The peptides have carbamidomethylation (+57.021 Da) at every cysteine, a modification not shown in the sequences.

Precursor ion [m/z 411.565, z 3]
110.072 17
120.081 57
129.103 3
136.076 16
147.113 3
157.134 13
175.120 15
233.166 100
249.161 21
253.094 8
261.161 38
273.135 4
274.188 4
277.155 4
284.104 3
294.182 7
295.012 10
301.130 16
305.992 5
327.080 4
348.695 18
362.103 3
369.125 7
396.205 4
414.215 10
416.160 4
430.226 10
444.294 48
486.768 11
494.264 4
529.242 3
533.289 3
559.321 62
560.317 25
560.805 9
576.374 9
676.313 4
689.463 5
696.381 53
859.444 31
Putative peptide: IFLYHDGLVR - 99%
PTMs: none
Theoretical neutral mass: 1231.6713 Da
Source protein: Tubulin polyglutamylase TTLL7 (TTLL7, Q6ZT98)
Measured neutral mass: 1231.673 Da
Order taken from the database: I1-F2, G7-L8
Annotation: 175.120 y1, 274.188 y2, 444.294 y4, 559.321 y5, 696.381 y6, 348.695 y6++, 859.444 y7, 430.226 y7++, 486.768 y8++, 261.161 b2, 233.166 a2, 249.161 LY-CO internal, 253.094 HD internal, 273.135 YH-CO internal, 277.155 LY internal, 301.130 YH internal, 414.215 LYH internal, 416.160 YHD internal, 529.242 LYHD internal, 110.072 imm H, 120.081 imm F, 136.076 imm Y

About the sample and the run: Sample source (organism): Homo sapiens. The proteins underwent trypsin digestion. The spectra were recorded with HCD fragmentation.